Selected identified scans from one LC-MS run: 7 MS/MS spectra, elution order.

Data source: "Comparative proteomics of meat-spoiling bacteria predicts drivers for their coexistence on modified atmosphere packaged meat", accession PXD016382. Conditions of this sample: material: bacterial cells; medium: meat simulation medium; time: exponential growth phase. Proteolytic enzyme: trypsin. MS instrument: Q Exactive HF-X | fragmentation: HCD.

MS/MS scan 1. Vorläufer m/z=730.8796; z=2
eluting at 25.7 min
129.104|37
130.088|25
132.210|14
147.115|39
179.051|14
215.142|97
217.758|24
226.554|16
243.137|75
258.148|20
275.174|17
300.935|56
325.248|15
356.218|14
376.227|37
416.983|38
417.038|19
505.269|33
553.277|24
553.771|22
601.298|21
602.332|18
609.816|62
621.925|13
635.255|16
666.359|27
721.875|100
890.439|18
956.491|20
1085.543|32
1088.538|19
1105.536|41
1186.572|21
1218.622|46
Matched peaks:
y1 +K	147.115
y2 +Q	275.174
y3 +T	376.227
y4 +E	505.269
y7 +NRD	890.439
y9 +TN	1105.536
y9 2+	553.277
y10 +L	1218.622
y10 2+	609.816
y11 2+ +I	666.359
b2 +EI	243.137
b3 +L	356.218
b8	956.491
b9 +E	1085.543
b10 +T	1186.572
y1-H2O	129.104
y1-NH3	130.088
y2-NH3	258.148
y10-NH3 2+	601.298
a2	215.142
precursor-H2O 2+	721.875
Suggested sequence: EILTNNRDETQK (very high)
Modified residues: none | Calculated mass: 1459.7267 Da | Residues the ladder does not order: T4-N5, N6-D8

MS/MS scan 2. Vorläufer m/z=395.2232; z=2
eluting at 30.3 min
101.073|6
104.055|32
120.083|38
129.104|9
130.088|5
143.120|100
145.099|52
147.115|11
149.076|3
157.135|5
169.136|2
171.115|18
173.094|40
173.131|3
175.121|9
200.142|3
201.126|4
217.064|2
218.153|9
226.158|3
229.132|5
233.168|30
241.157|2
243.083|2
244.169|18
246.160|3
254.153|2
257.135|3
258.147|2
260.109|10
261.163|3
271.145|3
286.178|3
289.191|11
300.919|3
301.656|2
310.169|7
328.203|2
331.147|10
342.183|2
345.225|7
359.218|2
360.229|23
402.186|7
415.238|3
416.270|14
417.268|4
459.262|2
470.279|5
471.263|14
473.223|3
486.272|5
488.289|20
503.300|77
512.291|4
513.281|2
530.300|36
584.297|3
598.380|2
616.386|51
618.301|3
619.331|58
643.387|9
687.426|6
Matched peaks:
y1 +K	147.115
y2 +A	218.153
y3 +A	289.191
y4 +A	360.229
y5 +Q	488.289
y6 +M	619.331
y6 2+	310.169
b2 +GL	171.115
y1-H2O	129.104
y1-NH3	130.088
y2-H2O	200.142
y2-NH3	201.126
y5-NH3	471.263
y6-NH3 2+	301.656
a2	143.120
internal QAA	271.145
internal MQA	331.147
internal QAAA	342.183
internal MQAA	402.186
Q immonium	101.073
M immonium	104.055
Suggested sequence: GLMQAAAK (very high)
Modified residues: none | Calculated mass: 788.4215 Da | Residues the ladder does not order: G1-L2
Likely interfering peptide: TAISAVAR/2 at m/z 394.74, with b2 173.094, y1 175.121, y2 246.160, b3 286.178, y5 503.300, y6 616.386, y7 687.426

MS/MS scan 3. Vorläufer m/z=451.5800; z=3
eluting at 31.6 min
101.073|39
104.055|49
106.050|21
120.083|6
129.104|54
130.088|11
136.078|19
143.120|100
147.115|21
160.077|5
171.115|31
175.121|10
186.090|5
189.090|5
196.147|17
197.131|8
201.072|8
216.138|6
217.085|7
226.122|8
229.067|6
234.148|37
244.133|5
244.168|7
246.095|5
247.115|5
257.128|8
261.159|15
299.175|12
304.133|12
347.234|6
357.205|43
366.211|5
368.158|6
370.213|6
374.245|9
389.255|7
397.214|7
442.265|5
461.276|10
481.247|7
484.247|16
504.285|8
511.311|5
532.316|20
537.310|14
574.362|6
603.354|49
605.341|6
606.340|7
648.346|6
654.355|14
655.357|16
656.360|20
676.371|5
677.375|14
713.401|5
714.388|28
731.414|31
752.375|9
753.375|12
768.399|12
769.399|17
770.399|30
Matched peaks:
y1 +K	147.115
y2 +N	261.159
y3 +L	374.245
y4 +Y	537.310
y1-NH3	130.088
y2-NH3	244.133
y5-NH3	648.346
Y immonium	136.078
Suggested sequence: IKTDETQYLNK (high)
Modified residues: none | Calculated mass: 1351.6983 Da | Residues the ladder does not order: I1-Q7

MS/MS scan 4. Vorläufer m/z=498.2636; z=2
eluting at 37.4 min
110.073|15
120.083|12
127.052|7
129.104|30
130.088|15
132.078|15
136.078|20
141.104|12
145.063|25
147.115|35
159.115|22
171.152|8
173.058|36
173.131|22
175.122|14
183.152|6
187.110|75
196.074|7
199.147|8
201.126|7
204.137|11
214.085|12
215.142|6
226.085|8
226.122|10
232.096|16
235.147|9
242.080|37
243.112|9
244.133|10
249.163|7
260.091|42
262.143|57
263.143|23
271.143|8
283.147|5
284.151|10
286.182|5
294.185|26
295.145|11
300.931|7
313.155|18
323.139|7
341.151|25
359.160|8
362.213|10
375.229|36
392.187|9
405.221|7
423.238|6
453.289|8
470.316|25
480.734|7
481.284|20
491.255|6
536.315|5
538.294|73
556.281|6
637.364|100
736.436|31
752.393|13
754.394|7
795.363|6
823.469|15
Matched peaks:
y1 +K	147.115
y2 +D	262.143
y3 +I	375.229
y4 +Y	538.294
y5 +V	637.364
y6 +V	736.436
y7 +S	823.469
b2 +DG	173.058
b3 +S	260.091
b4 +V	359.160
y1-H2O	129.104
y1-NH3	130.088
y2-H2O	244.133
b3-H2O	242.080
b4-H2O	341.151
a2	145.063
a3	232.096
internal SV-CO	159.115
internal VV-CO	171.152
internal SV	187.110
internal VV	199.147
internal VY-CO	235.147
internal VY	263.143
internal SVV	286.182
internal VVY	362.213
internal YID	392.187
internal VYID	491.255
Y immonium	136.078
Suggested sequence: DGSVVYIDK (very high)
Modified residues: none | Calculated mass: 994.4971 Da | Taxon: Leuconostoc gelidum | Residues the ladder does not order: D1-G2

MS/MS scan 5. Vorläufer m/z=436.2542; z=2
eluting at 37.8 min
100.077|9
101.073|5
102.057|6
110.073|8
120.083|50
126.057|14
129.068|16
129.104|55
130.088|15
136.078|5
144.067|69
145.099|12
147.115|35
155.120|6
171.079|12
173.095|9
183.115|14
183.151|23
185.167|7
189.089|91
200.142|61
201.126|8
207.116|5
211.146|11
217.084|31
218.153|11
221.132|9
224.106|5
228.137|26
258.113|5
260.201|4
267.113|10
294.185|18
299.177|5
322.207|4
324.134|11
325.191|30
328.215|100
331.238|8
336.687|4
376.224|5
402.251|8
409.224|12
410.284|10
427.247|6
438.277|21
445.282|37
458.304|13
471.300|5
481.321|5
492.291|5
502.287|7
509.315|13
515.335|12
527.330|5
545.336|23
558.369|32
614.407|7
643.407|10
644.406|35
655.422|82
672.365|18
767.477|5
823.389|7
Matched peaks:
y1 +K	147.115
y2 +A	218.153
y3 +L	331.238
y4 +N	445.282
y5 +I	558.369
y6 +P	655.422
y6 2+	328.215
b2 +DT	217.084
y1-H2O	129.104
y1-NH3	130.088
y2-H2O	200.142
y2-NH3	201.126
a2	189.089
precursor-H2O 2+	427.247
internal NLA	299.177
internal PIN	325.191
internal PINL	438.277
internal PINLA	509.315
Suggested sequence: DTPINLAK (very high)
Modified residues: none | Calculated mass: 870.4811 Da | Taxon: Leuconostoc gasicomitatum | Residues the ladder does not order: D1-T2

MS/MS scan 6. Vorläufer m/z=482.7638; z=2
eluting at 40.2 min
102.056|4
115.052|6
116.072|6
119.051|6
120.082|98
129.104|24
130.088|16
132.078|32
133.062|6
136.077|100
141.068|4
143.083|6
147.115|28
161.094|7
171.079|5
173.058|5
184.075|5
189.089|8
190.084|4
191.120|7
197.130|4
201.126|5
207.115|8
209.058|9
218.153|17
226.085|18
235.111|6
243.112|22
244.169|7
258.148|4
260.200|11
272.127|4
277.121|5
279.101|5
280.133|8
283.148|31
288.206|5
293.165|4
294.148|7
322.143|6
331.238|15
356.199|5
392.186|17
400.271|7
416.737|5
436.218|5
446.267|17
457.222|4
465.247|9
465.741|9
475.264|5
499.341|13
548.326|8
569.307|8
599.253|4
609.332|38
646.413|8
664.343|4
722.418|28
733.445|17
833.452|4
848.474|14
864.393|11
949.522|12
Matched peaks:
y1 +K	147.115
y2 +A	218.153
y3 +L	331.238
y4 +D	446.267
y5 +Y	609.332
y6 +L	722.418
b2 +NQ	243.112
b3 +L	356.199
y1-H2O	129.104
y1-NH3	130.088
y2-NH3	201.126
y7-NH3	833.452
y7-H2O 2+	416.737
b2-NH3	226.085
internal LYD	392.186
Y immonium	136.077
Suggested sequence: NQLYDLAK (very high)
Modified residues: none | Calculated mass: 963.5025 Da | Residues the ladder does not order: N1-Q2
Likely interfering peptide: YFSTTDSFVRPK/3 at m/z 483.25, with y2 244.169, y3 400.271, y4 499.341, y5 646.413, y6 733.445, y7 848.474, y8 949.522

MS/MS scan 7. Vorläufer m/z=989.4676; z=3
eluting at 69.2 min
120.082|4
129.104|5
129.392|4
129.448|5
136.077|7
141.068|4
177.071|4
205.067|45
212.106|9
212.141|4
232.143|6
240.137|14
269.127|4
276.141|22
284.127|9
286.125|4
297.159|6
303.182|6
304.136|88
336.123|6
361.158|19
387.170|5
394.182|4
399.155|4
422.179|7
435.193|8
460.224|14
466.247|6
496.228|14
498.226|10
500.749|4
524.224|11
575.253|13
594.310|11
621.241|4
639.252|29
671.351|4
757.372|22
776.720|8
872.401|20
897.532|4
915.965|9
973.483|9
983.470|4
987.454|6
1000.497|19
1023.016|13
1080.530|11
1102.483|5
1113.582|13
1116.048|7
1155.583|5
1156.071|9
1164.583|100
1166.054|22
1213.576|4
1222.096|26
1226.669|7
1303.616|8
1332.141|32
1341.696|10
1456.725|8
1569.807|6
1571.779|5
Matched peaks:
y2 +GR	232.143
y3 +A	303.182
y4 +Y	466.247
y6 +GA	594.310
y7 +Y	757.372
y8 +D	872.401
y9 +K	1000.497
y9 2+	500.749
y10 +I	1113.582
y11 +I	1226.669
y12 +D	1341.696
y12 2+	671.351
y13 +D	1456.725
y14 +L	1569.807
y16 2+ +NF	915.965
y17 2+ +D	973.483
y18 2+ +V	1023.016
y19 2+ +D	1080.530
y20 2+ +A	1116.048
y21 2+ +P	1164.583
y22 2+ +D	1222.096
y23 2+ +Y	1303.616
y24 2+ +G	1332.141
b2 +M(+15.99)G	205.067
b3 +V	304.136
b4 +G	361.158
b5 +Y	524.224
b6 +D	639.252
y21-NH3 2+	1156.071
y22-NH3 2+	1213.576
b2-CH4SO	141.068
b3-CH4SO	240.137
b3-H2O	286.125
b4-CH4SO	297.159
b5-CH4SO	460.224
b6-CH4SO	575.253
b6-H2O	621.241
a2	177.071
a3	276.141
a5	496.228
precursor-H2O 3+	983.470
internal DPA	284.127
internal GYD	336.123
internal DPAD	399.155
internal VGYD	435.193
internal PADVD	498.226
F immonium	120.082
Y immonium	136.077
Suggested sequence: M(+15.99)GVGYDPADVDNFLDDIIKDYGAYAGR (very high)
Modified residues: oxidation on M1 | Calculated mass: 2965.3440 Da | Residues the ladder does not order: M1-G2, N12-F13, G22-A23, G26-R27